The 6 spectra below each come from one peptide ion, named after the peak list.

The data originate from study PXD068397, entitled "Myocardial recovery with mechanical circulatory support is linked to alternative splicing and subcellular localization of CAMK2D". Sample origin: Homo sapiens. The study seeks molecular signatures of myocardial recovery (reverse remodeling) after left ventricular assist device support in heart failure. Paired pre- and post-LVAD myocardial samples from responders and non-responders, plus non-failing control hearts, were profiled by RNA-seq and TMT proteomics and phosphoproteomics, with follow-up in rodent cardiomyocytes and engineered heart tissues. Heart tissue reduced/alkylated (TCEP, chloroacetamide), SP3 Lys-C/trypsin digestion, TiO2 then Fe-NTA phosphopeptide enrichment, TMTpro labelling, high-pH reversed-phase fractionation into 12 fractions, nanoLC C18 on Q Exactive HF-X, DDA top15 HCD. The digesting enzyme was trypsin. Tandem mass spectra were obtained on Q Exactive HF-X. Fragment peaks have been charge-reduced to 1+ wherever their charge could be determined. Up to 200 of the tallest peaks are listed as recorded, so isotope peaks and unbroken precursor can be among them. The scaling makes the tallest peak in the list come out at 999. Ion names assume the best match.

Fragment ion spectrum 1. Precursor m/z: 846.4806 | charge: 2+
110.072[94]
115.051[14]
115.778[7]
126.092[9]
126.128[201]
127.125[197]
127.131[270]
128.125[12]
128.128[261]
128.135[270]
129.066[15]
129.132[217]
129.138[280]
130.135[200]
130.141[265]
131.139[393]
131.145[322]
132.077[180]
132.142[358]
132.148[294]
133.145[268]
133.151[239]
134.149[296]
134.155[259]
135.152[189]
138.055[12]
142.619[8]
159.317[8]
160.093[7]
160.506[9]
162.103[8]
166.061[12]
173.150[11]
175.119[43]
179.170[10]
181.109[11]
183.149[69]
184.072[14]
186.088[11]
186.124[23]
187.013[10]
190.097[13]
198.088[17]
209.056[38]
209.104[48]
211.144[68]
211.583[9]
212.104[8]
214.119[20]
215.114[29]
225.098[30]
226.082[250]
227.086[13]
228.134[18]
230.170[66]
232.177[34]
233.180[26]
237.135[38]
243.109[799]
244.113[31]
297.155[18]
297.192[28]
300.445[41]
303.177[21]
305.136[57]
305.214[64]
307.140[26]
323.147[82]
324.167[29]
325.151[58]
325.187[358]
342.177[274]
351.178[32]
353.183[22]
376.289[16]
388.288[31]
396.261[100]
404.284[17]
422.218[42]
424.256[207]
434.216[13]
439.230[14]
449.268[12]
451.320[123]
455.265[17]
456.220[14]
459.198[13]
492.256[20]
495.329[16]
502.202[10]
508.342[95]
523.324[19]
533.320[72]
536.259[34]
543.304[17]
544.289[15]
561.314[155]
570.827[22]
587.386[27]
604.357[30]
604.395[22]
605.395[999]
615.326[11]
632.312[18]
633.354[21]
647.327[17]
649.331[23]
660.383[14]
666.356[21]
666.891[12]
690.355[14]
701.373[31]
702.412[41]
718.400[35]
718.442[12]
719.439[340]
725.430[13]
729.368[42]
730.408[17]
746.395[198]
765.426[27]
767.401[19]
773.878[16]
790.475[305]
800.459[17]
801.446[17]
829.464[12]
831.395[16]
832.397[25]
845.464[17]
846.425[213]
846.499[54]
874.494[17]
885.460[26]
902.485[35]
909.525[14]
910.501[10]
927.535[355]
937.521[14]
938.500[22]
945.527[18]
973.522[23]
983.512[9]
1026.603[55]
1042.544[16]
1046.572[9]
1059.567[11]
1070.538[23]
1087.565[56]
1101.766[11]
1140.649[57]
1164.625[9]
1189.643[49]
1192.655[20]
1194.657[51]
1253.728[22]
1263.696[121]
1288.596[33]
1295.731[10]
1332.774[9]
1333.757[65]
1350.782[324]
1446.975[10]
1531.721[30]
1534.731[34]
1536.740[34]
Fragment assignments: y1+ (451.320), y2+ (508.342), y3+ (605.395), y4+ (719.439), y5+ (790.475), y6+ (927.535), y7+ (1026.603), y8+ (1140.649), y8++ (570.827), y9+ (1253.728), y10+ (1350.782), y11++ (725.430), b2+ (243.109), b3+ (342.177), b4+ (439.230), b6+ (666.356), b7+ (765.426), b8+ (902.485), b9+ (973.522), b10+ (1087.565), b10++ (544.289), y3-H2O+ (587.386), y4-NH3+ (702.412), y6-NH3+ (910.501), y10-NH3+ (1333.757), b2-H2O+ (225.098), b2-NH3+ (226.082), b3-H2O+ (324.167), b3-NH3+ (325.151), b6-NH3+ (649.331), b8-NH3+ (885.460), b10-NH3+ (1070.538), a2+ (215.114), a8+ (874.494), a9+ (945.527), a10+ (1059.567), HA-CO internal (181.109), PI-CO internal (183.149), AN internal (186.088), NV-CO internal (186.124), HA internal (209.104), PI internal (211.144), NP internal (212.104), NV internal (214.119), QV internal (228.134), VH internal (237.135), HAN internal (323.147), QVP internal (325.187), NVH internal (351.178), NVHA internal (422.218), VPIN internal (424.256), PINVH internal (561.314), Imm-H (110.072), cleaved tag (305.214), reporter (126.128), reporter (127.125), reporter (127.131), reporter (128.125), reporter (128.128), reporter (128.135), reporter (129.132), reporter (129.138), reporter (130.135), reporter (130.141), reporter (131.139), reporter (131.145), reporter (132.142), reporter (132.148), reporter (133.145), reporter (133.151), reporter (134.149), reporter (134.155), reporter (135.152), b2-NH3+ 13C (227.086), b2+ 13C (244.113)
Suggested sequence: NQVPINVHANPGK[TMTpro]
Confidence: 99%
Mods: a TMTpro tag on K13 | Precursor mass error: +1.6 ppm | Bonds covered: 11 of 12 | Neutral mass: 1690.947 Da

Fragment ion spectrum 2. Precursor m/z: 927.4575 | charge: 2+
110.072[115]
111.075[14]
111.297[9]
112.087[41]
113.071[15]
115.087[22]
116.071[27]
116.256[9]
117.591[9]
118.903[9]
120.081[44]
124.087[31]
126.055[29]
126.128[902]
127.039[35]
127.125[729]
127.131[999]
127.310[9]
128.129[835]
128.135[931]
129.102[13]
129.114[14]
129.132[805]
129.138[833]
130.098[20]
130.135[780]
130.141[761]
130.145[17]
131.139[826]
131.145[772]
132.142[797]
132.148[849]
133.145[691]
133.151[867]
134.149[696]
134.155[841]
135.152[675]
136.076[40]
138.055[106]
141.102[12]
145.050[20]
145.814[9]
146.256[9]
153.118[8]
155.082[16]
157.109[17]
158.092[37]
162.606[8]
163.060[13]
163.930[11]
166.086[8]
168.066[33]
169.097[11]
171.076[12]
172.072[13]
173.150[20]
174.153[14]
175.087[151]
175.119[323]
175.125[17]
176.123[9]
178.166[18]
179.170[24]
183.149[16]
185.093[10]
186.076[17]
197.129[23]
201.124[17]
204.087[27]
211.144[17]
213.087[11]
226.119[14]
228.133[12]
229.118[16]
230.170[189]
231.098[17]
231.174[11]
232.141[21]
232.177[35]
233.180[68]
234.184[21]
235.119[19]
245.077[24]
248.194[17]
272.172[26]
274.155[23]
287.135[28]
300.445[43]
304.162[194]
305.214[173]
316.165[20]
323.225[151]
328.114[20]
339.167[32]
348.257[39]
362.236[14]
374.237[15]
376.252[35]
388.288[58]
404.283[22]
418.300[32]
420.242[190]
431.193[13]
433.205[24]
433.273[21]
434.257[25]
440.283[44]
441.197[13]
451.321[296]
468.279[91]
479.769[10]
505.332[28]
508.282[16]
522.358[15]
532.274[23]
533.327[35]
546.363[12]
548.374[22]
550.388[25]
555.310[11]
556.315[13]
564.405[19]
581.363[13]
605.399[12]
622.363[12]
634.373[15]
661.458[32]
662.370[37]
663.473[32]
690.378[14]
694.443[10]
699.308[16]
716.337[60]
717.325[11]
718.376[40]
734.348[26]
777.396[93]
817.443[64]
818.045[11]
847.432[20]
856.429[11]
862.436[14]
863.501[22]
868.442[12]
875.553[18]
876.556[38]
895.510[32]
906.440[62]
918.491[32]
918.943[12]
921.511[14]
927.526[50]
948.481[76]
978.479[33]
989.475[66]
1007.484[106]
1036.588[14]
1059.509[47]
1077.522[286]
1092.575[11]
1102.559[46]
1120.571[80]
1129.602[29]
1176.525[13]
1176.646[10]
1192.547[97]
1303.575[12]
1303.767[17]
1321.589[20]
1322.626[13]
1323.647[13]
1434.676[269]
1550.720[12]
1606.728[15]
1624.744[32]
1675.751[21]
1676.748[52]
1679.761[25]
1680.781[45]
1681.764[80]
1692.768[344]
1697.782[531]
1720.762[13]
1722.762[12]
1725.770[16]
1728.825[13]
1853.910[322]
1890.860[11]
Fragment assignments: y1+ (175.119), y2+ (304.162), y3+ (433.205), y4+ (532.274), y5+ (734.348), y6+ (847.432), y7+ (948.481), y8+ (1077.522), y9+ (1192.547), y10+ (1321.589), y11+ (1434.676), b1+ (420.242), b2+ (533.327), b3+ (662.370), b4+ (777.396), b5+ (906.440), b6+ (1007.484), b7+ (1120.571), y1-H2O+ (157.109), y1-NH3+ (158.092), y2-NH3+ (287.135), y5-H2O+ (716.337), y5-NH3+ (717.325), y8-H2O+ (1059.509), y10-H2O+ (1303.575), b6-H2O+ (989.475), b7-H2O+ (1102.559), a2+ (505.332), a3+ (634.373), a7+ (1092.575), prec-NH3++ (918.943), prec+ (1853.910), W[Oxidation]VE internal (431.193), Imm-R-NH3 (112.087), Imm-R (129.114), cleaved tag (305.214), reporter (126.128), reporter (127.125), reporter (127.131), reporter (128.129), reporter (128.135), reporter (129.132), reporter (129.138), reporter (130.135), reporter (130.141), reporter (130.145), reporter (131.139), reporter (131.145), reporter (132.142), reporter (132.148), reporter (133.145), reporter (133.151), reporter (134.149), reporter (134.155), reporter (135.152), y1+ 13C (176.123)
Suggested sequence: [TMTpro]-DLEDETLW[Oxidation]VEER
Confidence: 90%
Mods: a TMTpro tag on the N-terminus and oxidation on W8 | Precursor mass error: -0.6 ppm | Bonds covered: 11 of 11 | Neutral mass: 1852.900 Da

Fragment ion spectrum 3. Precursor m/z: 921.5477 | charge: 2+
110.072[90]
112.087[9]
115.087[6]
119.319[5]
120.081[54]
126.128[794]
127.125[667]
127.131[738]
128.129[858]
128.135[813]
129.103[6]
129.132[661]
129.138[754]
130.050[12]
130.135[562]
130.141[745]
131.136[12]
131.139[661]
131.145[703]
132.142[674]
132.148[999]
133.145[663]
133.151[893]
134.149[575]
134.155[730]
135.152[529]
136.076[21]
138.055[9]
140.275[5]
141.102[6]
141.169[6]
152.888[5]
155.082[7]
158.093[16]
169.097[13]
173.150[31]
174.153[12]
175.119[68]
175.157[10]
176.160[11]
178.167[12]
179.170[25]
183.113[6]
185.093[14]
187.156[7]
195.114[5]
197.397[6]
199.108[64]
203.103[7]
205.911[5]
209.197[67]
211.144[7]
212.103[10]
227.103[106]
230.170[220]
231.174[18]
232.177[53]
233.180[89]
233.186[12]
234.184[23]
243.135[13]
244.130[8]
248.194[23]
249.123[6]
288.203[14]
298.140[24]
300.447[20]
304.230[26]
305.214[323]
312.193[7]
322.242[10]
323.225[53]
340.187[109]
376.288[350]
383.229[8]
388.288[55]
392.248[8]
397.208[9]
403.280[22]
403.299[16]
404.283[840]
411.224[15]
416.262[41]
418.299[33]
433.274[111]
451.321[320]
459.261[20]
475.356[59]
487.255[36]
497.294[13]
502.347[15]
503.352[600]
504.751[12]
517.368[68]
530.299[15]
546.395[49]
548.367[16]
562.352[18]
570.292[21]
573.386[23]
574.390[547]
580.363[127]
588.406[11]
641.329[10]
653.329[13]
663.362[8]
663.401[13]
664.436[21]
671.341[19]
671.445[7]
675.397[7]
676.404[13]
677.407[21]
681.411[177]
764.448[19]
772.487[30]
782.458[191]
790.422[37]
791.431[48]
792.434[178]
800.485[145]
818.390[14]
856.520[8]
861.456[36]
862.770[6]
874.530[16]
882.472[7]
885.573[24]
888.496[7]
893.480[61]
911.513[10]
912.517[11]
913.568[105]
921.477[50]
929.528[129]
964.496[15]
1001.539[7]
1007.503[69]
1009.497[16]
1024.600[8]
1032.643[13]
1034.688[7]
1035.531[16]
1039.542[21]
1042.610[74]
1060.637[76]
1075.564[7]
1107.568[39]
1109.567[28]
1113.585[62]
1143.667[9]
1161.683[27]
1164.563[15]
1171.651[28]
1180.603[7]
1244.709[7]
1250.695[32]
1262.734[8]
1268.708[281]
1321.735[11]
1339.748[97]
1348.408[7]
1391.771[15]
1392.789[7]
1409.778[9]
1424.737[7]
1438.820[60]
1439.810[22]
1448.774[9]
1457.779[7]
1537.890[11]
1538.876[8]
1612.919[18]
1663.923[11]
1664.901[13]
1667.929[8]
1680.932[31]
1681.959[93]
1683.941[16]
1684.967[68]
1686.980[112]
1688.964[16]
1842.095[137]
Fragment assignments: y1+ (451.321), y2+ (580.363), y3+ (681.411), y4+ (782.458), y5+ (929.528), y6+ (1042.610), y7+ (1171.651), y8+ (1268.708), y9+ (1339.748), y10+ (1438.820), b1+ (404.283), b2+ (503.352), b3+ (574.390), b4+ (671.445), b5+ (800.485), b6+ (913.568), b7+ (1060.637), b8+ (1161.683), b9+ (1262.734), b10+ (1391.771), y2-H2O+ (562.352), y3-H2O+ (663.401), y4-H2O+ (764.448), y5-H2O+ (911.513), y6-H2O+ (1024.600), y8-H2O+ (1250.695), y9-H2O+ (1321.735), b8-H2O+ (1143.667), a1+ (376.288), a2+ (475.356), a3+ (546.395), a5+ (772.487), a6+ (885.573), a7+ (1032.643), prec+ (1842.095), AP-CO internal (141.102), AP internal (169.097), TT-H2O internal (185.093), PE-CO internal (199.108), TT internal (203.103), PE internal (227.103), EL internal (243.135), FT internal (249.123), APE internal (298.140), PEL internal (340.187), VAPE internal (397.208), APEL internal (411.224), PELF internal (487.255), Imm-F (120.081), cleaved tag (305.214), reporter (126.128), reporter (127.125), reporter (127.131), reporter (128.129), reporter (128.135), reporter (129.132), reporter (129.138), reporter (130.135), reporter (130.141), reporter (131.136), reporter (131.139), reporter (131.145), reporter (132.142), reporter (132.148), reporter (133.145), reporter (133.151), reporter (134.149), reporter (134.155), reporter (135.152), y5-H2O+ 13C (912.517)
Suggested sequence: [TMTpro]-VVAPELFTTEK[TMTpro]
Confidence: 99%
Mods: a TMTpro tag on the N-terminus and a TMTpro tag on K11 | Precursor mass error: +0.7 ppm | Bonds covered: 10 of 10 | Neutral mass: 1841.081 Da

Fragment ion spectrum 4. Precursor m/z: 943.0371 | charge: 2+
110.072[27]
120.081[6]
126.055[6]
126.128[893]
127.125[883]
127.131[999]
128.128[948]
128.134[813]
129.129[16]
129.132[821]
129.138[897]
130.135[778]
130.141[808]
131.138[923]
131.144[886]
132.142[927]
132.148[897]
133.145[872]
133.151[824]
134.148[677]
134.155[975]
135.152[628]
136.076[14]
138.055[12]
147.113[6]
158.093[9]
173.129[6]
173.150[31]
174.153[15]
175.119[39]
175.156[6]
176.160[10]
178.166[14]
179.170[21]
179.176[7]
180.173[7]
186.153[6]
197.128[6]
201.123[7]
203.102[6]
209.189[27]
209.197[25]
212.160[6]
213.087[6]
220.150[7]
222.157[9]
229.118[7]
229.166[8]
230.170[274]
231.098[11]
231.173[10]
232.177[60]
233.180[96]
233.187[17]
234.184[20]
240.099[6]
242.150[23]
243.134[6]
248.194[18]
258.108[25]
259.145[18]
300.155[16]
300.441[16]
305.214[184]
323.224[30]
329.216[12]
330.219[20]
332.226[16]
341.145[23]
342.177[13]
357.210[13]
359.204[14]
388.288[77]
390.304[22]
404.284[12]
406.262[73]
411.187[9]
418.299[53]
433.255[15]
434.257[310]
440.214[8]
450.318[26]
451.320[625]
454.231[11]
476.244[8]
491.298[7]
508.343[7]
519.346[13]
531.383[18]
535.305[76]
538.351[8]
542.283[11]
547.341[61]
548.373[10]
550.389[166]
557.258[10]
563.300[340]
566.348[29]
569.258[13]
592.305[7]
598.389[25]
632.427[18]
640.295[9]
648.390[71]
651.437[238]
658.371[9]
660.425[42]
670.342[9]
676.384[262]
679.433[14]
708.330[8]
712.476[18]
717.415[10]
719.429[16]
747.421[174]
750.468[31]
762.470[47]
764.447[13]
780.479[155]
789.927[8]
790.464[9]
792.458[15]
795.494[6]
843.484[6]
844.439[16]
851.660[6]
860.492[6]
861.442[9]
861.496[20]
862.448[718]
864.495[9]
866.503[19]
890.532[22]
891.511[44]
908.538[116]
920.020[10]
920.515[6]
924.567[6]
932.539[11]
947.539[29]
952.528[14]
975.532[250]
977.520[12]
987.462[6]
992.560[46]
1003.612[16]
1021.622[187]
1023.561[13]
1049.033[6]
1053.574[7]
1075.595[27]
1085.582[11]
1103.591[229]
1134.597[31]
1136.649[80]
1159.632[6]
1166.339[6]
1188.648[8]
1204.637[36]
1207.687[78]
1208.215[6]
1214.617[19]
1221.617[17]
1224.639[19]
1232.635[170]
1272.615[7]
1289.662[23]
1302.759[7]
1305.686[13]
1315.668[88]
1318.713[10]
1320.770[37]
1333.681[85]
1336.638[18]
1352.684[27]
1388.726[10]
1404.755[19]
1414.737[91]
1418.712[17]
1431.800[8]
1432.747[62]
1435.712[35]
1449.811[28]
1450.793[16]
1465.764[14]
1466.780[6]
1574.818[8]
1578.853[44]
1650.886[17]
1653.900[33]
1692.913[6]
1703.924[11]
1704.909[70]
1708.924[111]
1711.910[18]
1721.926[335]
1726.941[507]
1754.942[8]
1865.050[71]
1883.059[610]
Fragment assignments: y1+ (451.320), y2+ (550.389), y3+ (651.437), y4+ (780.479), y5+ (908.538), y6+ (1021.622), y7+ (1136.649), y8+ (1207.687), y9+ (1320.770), y10+ (1449.811), b1+ (434.257), b2+ (563.300), b3+ (676.384), b4+ (747.421), b5+ (862.448), b6+ (975.532), b7+ (1103.591), b8+ (1232.635), b9+ (1333.681), b10+ (1432.747), y4-H2O+ (762.470), y5-H2O+ (890.532), y5-NH3+ (891.511), y6-H2O+ (1003.612), y9-H2O+ (1302.759), y10-H2O+ (1431.800), b3-H2O+ (658.371), b5-H2O+ (844.439), b7-H2O+ (1085.582), b8-H2O+ (1214.617), b9-H2O+ (1315.668), b10-H2O+ (1414.737), a1+ (406.262), a2+ (535.305), a3+ (648.390), a4+ (719.429), a6+ (947.539), a7+ (1075.595), a8+ (1204.637), a9+ (1305.686), a10+ (1404.755), prec+ (1883.059), TV-CO internal (173.129), TV internal (201.123), ET-CO internal (203.102), ET-H2O internal (213.087), DL internal (229.118), ET internal (231.098), QE-H2O internal (240.099), LQ internal (242.150), EL internal (243.134), QE internal (258.108), LAD internal (300.155), cleaved tag (305.214), reporter (126.128), reporter (127.125), reporter (127.131), reporter (128.128), reporter (128.134), reporter (129.129), reporter (129.132), reporter (129.138), reporter (130.135), reporter (130.141), reporter (131.138), reporter (131.144), reporter (132.142), reporter (132.148), reporter (133.145), reporter (133.151), reporter (134.148), reporter (134.155), reporter (135.152)
Suggested sequence: [TMTpro]-EELADLQETVK[TMTpro] with an M+2 precursor
Confidence: 99%
Mods: a TMTpro tag on the N-terminus and a TMTpro tag on K11 | Bonds covered: 10 of 10 | Neutral mass: 1884.060 Da (M+2 peak)

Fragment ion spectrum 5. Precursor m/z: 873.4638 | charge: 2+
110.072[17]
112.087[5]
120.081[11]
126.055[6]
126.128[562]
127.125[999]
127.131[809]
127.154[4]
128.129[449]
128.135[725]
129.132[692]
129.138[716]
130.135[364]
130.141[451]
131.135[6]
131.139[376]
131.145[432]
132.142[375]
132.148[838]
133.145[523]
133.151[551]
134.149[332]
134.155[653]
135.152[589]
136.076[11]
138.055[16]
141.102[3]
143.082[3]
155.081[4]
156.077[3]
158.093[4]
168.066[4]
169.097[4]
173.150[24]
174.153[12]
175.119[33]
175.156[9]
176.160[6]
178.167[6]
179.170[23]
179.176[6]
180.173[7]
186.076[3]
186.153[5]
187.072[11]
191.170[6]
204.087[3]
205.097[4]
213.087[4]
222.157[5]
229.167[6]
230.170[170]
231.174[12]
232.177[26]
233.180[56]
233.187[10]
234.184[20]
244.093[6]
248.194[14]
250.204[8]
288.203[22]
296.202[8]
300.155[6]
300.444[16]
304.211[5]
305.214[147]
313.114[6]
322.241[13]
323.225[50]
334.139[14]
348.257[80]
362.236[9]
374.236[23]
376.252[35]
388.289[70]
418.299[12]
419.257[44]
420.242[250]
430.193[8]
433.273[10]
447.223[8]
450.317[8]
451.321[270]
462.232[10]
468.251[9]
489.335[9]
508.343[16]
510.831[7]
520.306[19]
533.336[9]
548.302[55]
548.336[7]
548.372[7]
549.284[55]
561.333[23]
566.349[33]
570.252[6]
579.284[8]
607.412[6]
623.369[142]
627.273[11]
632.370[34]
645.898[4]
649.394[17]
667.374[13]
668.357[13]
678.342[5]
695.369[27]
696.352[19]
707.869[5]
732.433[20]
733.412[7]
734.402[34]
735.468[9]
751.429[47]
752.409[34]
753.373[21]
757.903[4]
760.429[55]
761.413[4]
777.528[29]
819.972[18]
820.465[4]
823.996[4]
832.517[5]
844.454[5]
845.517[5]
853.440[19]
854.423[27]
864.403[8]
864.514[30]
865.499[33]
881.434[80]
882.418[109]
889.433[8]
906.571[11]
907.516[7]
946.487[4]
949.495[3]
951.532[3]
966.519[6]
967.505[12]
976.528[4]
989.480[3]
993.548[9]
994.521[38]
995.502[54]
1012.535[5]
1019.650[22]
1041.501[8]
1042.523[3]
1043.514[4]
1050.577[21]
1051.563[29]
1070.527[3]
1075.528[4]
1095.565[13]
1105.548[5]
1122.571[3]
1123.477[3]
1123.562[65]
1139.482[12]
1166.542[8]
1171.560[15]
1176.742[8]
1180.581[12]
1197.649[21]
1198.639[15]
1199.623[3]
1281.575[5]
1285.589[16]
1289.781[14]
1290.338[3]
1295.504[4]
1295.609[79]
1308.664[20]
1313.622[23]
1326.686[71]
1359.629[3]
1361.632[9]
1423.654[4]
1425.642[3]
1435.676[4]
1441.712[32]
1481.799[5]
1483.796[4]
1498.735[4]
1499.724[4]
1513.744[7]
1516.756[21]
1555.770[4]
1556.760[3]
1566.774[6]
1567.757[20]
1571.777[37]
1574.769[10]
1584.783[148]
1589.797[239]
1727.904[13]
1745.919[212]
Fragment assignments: y1+ (451.321), y2+ (566.349), y3+ (623.369), y4+ (751.429), y5+ (864.514), y6+ (993.548), y7+ (1050.577), y8+ (1197.649), y9+ (1326.686), b1+ (420.242), b2+ (549.284), b3+ (696.352), b4+ (753.373), b5+ (882.418), b6+ (995.502), b7+ (1123.562), b8+ (1180.581), b9+ (1295.609), y2-H2O+ (548.336), y4-H2O+ (733.412), y4-NH3+ (734.402), y6-NH3+ (976.528), b3-H2O+ (678.342), b5-H2O+ (864.403), b7-H2O+ (1105.548), a3+ (668.357), a5+ (854.423), a6+ (967.505), a7+ (1095.565), prec+ (1745.919), GEI internal (300.155), EFG internal (334.139), FGEI internal (447.223), Imm-F (120.081), cleaved tag (305.214), reporter (126.128), reporter (127.125), reporter (127.131), reporter (128.129), reporter (128.135), reporter (129.132), reporter (129.138), reporter (130.135), reporter (130.141), reporter (131.135), reporter (131.139), reporter (131.145), reporter (132.142), reporter (132.148), reporter (133.145), reporter (133.151), reporter (134.149), reporter (134.155), reporter (135.152)
Suggested sequence: [TMTpro]-N[Deamidated]EFGEIQGDK[TMTpro]
Confidence: 99%
Mods: a TMTpro tag on the N-terminus, deamidation on N1 and a TMTpro tag on K10 | Precursor mass error: +0.1 ppm | Bonds covered: 9 of 9 | Neutral mass: 1744.913 Da

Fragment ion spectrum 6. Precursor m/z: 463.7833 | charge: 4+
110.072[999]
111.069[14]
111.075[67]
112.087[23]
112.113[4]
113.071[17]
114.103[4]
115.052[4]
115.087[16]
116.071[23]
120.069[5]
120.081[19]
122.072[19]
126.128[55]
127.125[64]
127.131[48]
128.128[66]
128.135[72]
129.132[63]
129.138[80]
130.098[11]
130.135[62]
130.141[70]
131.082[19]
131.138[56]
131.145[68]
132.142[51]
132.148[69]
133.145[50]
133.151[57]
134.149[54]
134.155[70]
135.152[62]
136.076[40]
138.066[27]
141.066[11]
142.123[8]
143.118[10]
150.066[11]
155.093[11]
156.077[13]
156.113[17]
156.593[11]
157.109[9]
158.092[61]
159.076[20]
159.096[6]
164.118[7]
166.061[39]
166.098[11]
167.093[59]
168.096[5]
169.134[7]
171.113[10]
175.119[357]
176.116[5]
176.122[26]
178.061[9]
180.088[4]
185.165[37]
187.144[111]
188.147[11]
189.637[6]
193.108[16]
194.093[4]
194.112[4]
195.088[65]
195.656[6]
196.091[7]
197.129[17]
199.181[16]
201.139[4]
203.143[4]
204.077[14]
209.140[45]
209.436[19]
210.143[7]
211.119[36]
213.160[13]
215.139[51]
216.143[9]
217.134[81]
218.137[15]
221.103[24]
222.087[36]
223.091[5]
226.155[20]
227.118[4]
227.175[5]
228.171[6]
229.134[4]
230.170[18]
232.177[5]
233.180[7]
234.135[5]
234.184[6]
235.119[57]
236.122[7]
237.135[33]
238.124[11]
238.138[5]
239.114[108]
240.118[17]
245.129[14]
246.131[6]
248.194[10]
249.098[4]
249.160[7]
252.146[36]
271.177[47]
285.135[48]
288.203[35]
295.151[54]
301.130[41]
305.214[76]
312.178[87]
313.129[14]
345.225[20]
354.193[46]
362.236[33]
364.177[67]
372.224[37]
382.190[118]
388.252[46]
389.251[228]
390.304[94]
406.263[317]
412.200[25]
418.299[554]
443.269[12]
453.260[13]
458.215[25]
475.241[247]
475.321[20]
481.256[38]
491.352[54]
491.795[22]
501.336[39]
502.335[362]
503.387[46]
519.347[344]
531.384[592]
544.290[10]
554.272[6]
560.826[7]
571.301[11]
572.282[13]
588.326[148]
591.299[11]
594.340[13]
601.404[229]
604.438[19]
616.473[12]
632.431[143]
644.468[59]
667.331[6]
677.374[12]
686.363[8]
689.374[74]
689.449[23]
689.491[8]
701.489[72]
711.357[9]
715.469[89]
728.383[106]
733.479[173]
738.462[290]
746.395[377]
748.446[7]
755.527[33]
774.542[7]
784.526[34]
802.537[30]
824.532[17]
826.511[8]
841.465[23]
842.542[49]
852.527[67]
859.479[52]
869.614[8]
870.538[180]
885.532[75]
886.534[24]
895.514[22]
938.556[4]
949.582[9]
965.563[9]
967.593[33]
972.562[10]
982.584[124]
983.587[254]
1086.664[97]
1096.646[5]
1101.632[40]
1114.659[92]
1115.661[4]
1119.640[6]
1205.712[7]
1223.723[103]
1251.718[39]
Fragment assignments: y1+ (175.119), y2+ (288.203), y3+ (389.251), y4+ (502.335), y5+ (601.404), y6+ (738.462), y7+ (885.532), y7++ (443.269), y8+ (982.584), y8++ (491.795), y9+ (1119.640), b1+ (406.263), b2+ (519.347), b3+ (632.431), b4+ (733.479), b5+ (870.538), b6+ (967.593), b7+ (1114.659), b8+ (1251.718), y1-H2O+ (157.109), y1-NH3+ (158.092), y2-NH3+ (271.177), y3-NH3+ (372.224), y8-NH3+ (965.563), y9-H2O+ (1101.632), b2-H2O+ (501.336), b4-H2O+ (715.469), b5-H2O+ (852.527), b6-H2O+ (949.582), b7-H2O+ (1096.646), a2+ (491.352), a3+ (604.438), a5+ (842.542), a7+ (1086.664), a8+ (1223.723), VI-CO internal (185.165), IT-CO internal (187.144), IT-H2O internal (197.129), LI-CO internal (199.181), HV-CO internal (209.140), TH-CO internal (211.119), VI internal (213.160), IT internal (215.139), PF-CO internal (217.134), TH-H2O internal (221.103), LI internal (227.175), HP internal (235.119), HV internal (237.135), TH internal (239.114), PF internal (245.129), FH internal (285.135), HPF internal (382.190), PFHV internal (481.256), PFHVI internal (594.340), Imm-H (110.072), Imm-R-NH3 (112.087), Imm-F (120.081), cleaved tag (305.214), reporter (126.128), reporter (127.125), reporter (127.131), reporter (128.128), reporter (128.135), reporter (129.132), reporter (129.138), reporter (130.135), reporter (130.141), reporter (131.138), reporter (131.145), reporter (132.142), reporter (132.148), reporter (133.145), reporter (133.151), reporter (134.149), reporter (134.155), reporter (135.152), Imm-H 13C (111.075), y1-NH3+ 13C (159.096), y1+ 13C (176.122), IT-CO internal 13C (188.147), HV-CO internal 13C (210.143), IT internal 13C (216.143), PF-CO internal 13C (218.137), HP internal 13C (236.122), HV internal 13C (238.138), TH internal 13C (240.118), y7+ 13C (886.534), b7+ 13C (1115.661)
Suggested sequence: [TMTpro]-TLITHPFHVITLR
Confidence: 99%
Mods: a TMTpro tag on the N-terminus | Precursor mass error: -0.8 ppm | Bonds covered: 12 of 12 | Neutral mass: 1851.104 Da